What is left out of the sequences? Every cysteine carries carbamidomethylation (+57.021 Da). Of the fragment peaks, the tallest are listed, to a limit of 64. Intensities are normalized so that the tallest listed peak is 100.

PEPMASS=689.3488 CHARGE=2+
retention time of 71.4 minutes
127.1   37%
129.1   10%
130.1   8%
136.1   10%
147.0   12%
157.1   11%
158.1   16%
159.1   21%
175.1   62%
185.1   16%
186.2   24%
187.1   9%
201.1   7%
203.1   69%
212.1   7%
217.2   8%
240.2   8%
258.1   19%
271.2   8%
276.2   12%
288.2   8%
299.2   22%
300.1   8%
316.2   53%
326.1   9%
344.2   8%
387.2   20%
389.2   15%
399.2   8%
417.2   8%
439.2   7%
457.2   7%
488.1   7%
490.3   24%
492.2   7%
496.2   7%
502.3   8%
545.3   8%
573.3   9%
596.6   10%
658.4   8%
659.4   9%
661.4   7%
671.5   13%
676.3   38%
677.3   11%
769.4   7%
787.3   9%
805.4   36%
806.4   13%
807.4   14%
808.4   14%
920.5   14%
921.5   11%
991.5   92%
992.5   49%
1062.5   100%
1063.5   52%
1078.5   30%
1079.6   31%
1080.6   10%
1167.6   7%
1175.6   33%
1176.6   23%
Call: AMIAWEWTIEK
Match probability: 99%
Calculated mass: 1376.6799 Da
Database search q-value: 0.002
From protein: Ryanodine receptor 1 (RYR1, P21817)
Measured neutral mass: 1376.683 Da
Stretches of unproven order: A1-M2
Annotation:
- y8, 1062.5
- y7, 991.5
- b2, 203.1
- a2, 175.1
- b3, 316.2
- y8+i, 1063.5
- y7+i, 992.5
- y5, 676.3
- y6, 805.4
- y9, 1175.6
- y4, 490.3
- y9+i, 1176.6
- W immonium, 159.1
- b4, 387.2
- y2-18, 258.1
- b2-18, 185.1
- y3, 389.2
- y6+i, 806.4
- y2, 276.2
- y1, 147.0
- y5+i, 677.3
- y1-18, 129.1
- b5, 573.3
- a3, 288.2
- y5-18, 658.4
- a5, 545.3
- y7^2, 496.2

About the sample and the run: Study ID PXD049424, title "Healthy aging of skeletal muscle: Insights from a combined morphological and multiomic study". The specimen is from Homo sapiens. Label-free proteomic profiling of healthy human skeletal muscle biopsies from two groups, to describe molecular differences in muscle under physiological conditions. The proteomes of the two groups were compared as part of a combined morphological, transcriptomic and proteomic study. The sample: material: skeletal muscle biopsy; clinical group: healthy (no neuromuscular disorder); extract: whole tissue protein lysate, tryptic digest. Digest: trypsin. Tandem mass spectra were obtained on Orbitrap Fusion Lumos by means of HCD fragmentation. Fragment tolerance: 0.5 m/z.